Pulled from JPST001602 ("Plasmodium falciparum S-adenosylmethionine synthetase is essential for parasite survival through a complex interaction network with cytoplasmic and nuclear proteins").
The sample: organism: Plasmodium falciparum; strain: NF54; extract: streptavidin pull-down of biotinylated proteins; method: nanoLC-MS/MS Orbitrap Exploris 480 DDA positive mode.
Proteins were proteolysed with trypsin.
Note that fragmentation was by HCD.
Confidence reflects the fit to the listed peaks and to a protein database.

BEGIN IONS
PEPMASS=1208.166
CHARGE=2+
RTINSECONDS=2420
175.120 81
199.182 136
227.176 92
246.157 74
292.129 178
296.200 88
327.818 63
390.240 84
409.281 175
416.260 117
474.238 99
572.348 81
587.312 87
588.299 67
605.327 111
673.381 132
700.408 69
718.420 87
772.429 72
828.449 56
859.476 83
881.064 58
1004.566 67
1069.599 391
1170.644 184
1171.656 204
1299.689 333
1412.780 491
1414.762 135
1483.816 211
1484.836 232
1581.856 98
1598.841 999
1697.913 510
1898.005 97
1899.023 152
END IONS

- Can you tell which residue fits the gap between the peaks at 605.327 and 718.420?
  The gap is 113.093, which matches leucine or isoleucine (L/I), residue mass 113.084.

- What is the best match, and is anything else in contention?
  LLYQSLVN[Deamidated]AIETPISVQEAVAR (prob. 99%)

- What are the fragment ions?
  175.120 y1, 199.182 a2, 227.176 b2, 246.157 y2, 292.129 int YQ, 390.240 b3, 416.260 y4, 587.312 b5-H2O, 588.299 b5-NH3, 605.327 b5, 700.408 b6-H2O, 718.420 b6, 772.429 y7, 859.476 y8, 1069.599 y10, 1170.644 y11, 1171.656 y11 iso1, 1299.689 y12, 1412.780 y13, 1483.816 y14, 1598.841 y15, 1697.913 y16, 1898.005 y18, 1899.023 y18 iso1

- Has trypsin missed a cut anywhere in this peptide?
  No.

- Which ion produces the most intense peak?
  The peak at m/z 1598.841 is y15: the last 15 residues (NAIETPISVQEAVAR), charge 1+.